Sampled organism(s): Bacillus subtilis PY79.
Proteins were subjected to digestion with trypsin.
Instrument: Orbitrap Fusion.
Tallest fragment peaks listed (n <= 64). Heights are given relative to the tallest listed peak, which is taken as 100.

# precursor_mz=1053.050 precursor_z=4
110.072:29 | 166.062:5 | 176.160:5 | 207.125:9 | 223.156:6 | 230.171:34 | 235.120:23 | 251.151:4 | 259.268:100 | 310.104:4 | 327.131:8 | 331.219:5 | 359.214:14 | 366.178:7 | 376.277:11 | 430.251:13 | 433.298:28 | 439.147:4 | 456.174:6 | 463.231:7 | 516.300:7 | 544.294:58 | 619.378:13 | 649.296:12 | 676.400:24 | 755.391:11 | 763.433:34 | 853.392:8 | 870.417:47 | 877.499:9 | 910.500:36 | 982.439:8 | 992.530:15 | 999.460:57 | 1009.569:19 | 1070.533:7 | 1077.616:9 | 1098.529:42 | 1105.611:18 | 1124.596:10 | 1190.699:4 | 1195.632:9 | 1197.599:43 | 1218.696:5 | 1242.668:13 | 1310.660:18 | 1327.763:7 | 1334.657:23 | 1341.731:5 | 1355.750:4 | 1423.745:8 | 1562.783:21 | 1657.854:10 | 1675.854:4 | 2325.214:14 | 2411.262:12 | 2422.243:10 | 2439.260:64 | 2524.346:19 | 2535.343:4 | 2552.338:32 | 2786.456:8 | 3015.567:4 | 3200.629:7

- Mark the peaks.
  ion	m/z
b17	2439.26
b3	544.29
b7	999.46
b6	870.42
b9	1197.60
b8	1098.53
y6	910.50
cleaved tag	230.17
y5	763.43
b18	2552.34
imm. H	110.07
y2	433.30
y4	676.40
b10	1334.66
int. PH	235.12
a18	2524.35
y7	1009.57
y10	1310.66
b16	2325.21
b1	359.21
y3	619.38
b2	430.25
int. PHIDAD	649.30
a17	2411.26
y1	376.28
b5	755.39
y13	1657.85
b17-NH3	2422.24
y8	1124.60
y9	1195.63
int. PH-CO	207.13
b7-NH3	982.44
int. PND	327.13
b6-NH3	853.39
y11	1423.75
b20	2786.46
int. PHID	463.23
a8	1070.53
a3	516.30
int. HID	366.18
b24	3200.63
int. HI-CO	223.16
int. PNDE	456.17
a1	331.22
int. HI	251.15
b13	1675.85

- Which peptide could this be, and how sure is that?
  1. [TMT6plex]-EANPNDEVVHIDLYK[TMT6plex]ENIPHIDADVFSGWGK[TMT6plex] [high]

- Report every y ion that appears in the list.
  y1, y2, y3, y4, y5, y6, y7, y8, y9, y10, y11 and y13.

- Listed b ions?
  b1, b2, b3, b5, b6, b7, b8, b9, b10, b13, b16, b17, b18, b20 and b24.

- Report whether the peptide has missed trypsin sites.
  1 missed, following K15.